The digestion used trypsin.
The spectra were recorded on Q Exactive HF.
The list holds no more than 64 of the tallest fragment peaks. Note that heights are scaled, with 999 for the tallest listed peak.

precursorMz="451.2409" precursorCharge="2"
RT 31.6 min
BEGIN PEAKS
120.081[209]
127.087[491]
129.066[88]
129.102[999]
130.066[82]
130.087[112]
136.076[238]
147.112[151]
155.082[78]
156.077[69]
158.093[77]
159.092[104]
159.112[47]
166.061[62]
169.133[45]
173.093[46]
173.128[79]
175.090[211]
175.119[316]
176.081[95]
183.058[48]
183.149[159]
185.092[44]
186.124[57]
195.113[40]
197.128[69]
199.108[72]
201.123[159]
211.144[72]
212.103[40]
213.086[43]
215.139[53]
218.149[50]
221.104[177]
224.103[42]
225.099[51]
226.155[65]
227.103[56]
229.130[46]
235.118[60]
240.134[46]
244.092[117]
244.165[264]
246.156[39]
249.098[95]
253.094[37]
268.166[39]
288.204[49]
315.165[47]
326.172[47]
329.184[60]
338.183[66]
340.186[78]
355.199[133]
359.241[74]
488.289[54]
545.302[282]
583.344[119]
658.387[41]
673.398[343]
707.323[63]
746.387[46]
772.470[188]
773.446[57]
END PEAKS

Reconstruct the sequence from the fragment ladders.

Precursor: m/z 451.2409; charge: 2+; neutral mass: 900.467 Da.

y series | from C-terminus | start H2O + H+ (19.018):
y1 175.119: +156.101 = R
y2 246.156: +71.037 = A
y3 359.241: +113.085 = L/I
y4 488.289: +129.048 = E
y5 545.302: +57.013 = G
y6 658.387: +113.085 = L/I
What remains between the final y ion and the whole peptide (MH+)? 243.09 = possibly D + Q, or E + N, or G + W (order not shown)

b fragments, read from the N-terminus, starting with one proton (1.007):
b? 129.066: +128.059 = possibly Q, or A + G (order not shown)
b? 244.092: +115.026 = D

Reading, N- to C-terminus: [128.059]DLGELAR (unresolved stretches are given as masses). L is written for L/I.

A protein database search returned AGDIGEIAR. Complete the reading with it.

128.059 = AG (calculated 128.059)
The whole peptide comes to 900.466 Da, against 900.467 measured.

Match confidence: 99%
Matched peaks: y1 at 175.119, y2 at 246.156, y3 at 359.241, y4 at 488.289, y5 at 545.302, y6 at 658.387, b2 at 129.066, b3 at 244.092, y1-NH3 at 158.093, y2-NH3 at 229.130